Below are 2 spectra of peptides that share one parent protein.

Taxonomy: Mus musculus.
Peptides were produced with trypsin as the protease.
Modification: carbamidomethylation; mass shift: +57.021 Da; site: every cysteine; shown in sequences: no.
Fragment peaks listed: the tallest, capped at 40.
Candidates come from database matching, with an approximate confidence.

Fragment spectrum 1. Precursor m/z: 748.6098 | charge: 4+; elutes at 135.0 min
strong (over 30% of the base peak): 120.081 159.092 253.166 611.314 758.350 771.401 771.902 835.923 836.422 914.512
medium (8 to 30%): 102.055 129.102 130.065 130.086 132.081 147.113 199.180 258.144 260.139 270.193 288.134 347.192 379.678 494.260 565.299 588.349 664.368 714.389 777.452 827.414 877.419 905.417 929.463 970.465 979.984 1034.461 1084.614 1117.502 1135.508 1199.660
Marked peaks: 102.055 [E immonium], 120.081 [F immonium], 129.102 [y_1-H2O], 130.086 [y_1-NH3], 147.113 [y_1], 159.092 [W immonium], 253.166 [b_2-NH3], 258.144 [y_2-H2O], 260.139 [TW-CO internal], 270.193 [b_2], 288.134 [TW internal], 347.192 [y_3], 379.678 [b_6 2+], 494.260 [y_4], 565.299 [y_5], 611.314 [b_5], 664.368 [y_6], 758.350 [b_6], 771.401 [y_14 2+], 771.902 [y_14 2+ 13C], 777.452 [y_7], 827.414 [y_15-NH3 2+], 835.923 [y_15 2+], 836.422 [y_15 2+ 13C], 877.419 [a_7], 905.417 [b_7], 914.512 [y_8], 970.465 [b_8-CH4SO], 1034.461 [b_8], 1084.614 [y_10], 1117.502 [b_9-H2O], 1135.508 [b_9]
Peptide candidates:
1. LRPEDM[Oxidation]FETWEDDLNGIHIVAFAEK, almost certain, 99%

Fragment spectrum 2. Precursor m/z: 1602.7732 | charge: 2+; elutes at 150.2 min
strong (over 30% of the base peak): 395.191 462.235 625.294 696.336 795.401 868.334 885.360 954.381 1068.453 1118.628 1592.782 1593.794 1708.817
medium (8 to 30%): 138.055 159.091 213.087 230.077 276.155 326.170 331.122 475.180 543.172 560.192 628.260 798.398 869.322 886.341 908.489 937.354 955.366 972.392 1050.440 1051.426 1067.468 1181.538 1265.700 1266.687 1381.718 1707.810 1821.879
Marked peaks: 159.091 [W immonium], 213.087 [PD internal], 230.077 [b_2], 276.155 [y_2], 326.170 [PDL internal], 331.122 [b_3], 462.235 [y_3], 475.180 [PDDF internal], 543.172 [b_5-NH3], 560.192 [b_5], 625.294 [y_4], 696.336 [y_5], 795.401 [y_6], 868.334 [b_8-NH3], 885.360 [b_8], 908.489 [y_7], 954.381 [b_9-H2O], 955.366 [b_9-NH3], 972.392 [b_9], 1067.468 [b_10-H2O], 1068.453 [b_10-NH3], 1118.628 [y_9], 1181.538 [b_11-NH3], 1265.700 [y_10], 1592.782 [y_13], 1593.794 [precursor-H2O 2+], 1707.810 [y_14]
Peptide candidates:
1. DNTDNPDLSILWIDPDDFPLLVAYWEK, almost certain, 99%

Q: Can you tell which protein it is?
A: Calsequestrin-2 (Casq2, O09161).

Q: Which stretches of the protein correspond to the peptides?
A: LRPEDMFETWEDDLNGIHIVAFAEK (252-276), DNTDNPDLSILWIDPDDFPLLVAYWEK (294-320).

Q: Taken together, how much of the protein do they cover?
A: Sequence coverage: 52/415 residues, 13%.